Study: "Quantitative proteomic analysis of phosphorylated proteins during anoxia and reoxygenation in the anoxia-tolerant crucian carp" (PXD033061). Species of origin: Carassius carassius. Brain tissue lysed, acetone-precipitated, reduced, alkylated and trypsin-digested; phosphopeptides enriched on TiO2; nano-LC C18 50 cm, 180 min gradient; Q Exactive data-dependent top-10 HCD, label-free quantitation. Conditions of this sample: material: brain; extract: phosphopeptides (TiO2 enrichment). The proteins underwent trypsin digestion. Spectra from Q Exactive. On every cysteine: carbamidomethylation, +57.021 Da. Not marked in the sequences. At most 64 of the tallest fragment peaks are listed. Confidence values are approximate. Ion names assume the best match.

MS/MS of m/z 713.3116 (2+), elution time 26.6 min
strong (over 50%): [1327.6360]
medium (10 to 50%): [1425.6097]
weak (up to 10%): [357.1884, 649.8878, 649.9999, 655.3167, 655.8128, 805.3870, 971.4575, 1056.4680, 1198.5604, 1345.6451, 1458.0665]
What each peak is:
- 805.3870: y(6)
- 357.1884: b(3) +ARE
- 971.4575: y(8)-H3PO4
- 1056.4680: b(9)-H3PO4
- 1425.6097: prec
Best match: AREPS(ph)FEEQPR
Assignment confidence: fairly high, 90%
Alternative assignments: none in contention
Modifications: phosphorylation on S5
Elemental formula: C57H89N18O23P
Theoretical neutral mass: 1424.6086 Da
Error: +0.1 ppm
Backbone bonds with an ion: 2 of 10
Measured neutral mass: 1424.609 Da